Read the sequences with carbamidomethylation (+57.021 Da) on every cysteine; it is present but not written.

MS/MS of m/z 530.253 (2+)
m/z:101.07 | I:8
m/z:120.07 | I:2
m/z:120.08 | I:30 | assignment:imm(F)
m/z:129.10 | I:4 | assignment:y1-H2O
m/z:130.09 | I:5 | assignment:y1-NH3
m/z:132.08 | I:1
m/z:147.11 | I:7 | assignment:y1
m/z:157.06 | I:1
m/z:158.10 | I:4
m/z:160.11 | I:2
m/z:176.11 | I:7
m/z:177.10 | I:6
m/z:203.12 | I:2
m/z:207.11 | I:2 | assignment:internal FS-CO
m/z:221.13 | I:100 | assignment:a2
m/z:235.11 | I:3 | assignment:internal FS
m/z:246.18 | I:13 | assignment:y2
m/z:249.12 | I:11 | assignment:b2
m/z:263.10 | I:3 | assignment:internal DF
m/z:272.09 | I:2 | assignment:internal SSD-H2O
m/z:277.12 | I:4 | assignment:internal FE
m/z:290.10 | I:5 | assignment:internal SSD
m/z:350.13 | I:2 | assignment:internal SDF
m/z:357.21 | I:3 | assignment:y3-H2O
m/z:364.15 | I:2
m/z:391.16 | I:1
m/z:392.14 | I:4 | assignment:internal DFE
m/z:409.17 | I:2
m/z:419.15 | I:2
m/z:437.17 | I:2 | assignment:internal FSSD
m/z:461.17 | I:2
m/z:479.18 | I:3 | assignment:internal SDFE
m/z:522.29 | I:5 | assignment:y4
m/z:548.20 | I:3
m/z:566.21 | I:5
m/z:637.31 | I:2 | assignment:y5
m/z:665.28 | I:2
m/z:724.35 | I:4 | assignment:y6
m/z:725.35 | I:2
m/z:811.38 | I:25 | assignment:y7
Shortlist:
1. TFSSDFEVK [99%]
Formula: C48H70N10O17 | Monoisotopic mass: 1058.4920 Da | Bonds covered: 6 of 8 | Measured neutral mass: 1058.491 Da | Residues whose order the peaks leave open: T1-F2, F6-E7

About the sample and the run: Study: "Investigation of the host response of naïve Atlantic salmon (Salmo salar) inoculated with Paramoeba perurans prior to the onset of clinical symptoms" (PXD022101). Taxon: Salmo salar. Sample details: material: blood serum. Protein digestion was performed with trypsin. Mass spectrometer Q Exactive, fragmentation HCD.